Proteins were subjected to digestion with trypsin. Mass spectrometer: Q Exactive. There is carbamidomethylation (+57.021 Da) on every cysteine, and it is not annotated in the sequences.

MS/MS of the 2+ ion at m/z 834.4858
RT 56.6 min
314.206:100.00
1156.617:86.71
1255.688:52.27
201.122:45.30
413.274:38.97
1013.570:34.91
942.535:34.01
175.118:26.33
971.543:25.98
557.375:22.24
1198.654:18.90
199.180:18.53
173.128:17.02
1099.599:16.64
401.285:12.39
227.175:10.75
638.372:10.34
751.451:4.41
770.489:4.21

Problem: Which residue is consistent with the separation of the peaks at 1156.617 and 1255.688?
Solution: The spacing comes out at 99.071. That corresponds to valine (V), residue mass 99.068.

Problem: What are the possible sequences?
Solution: SILVVGGAGYIGAHVVR - high, 99%

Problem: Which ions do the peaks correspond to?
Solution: 173.128 a_2; 175.118 y_1; 199.180 int(IL-CO); 201.122 b_2; 227.175 int(IL); 314.206 b_3; 413.274 b_4; 638.372 y_6; 751.451 y_7; 971.543 y_9; 1099.599 y_11; 1156.617 y_12; 1255.688 y_13

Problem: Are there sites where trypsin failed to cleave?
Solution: Missed sites: 0.

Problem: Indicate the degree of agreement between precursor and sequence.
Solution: Calculation gives m/z 834.4832, hence an error of +3.1 ppm.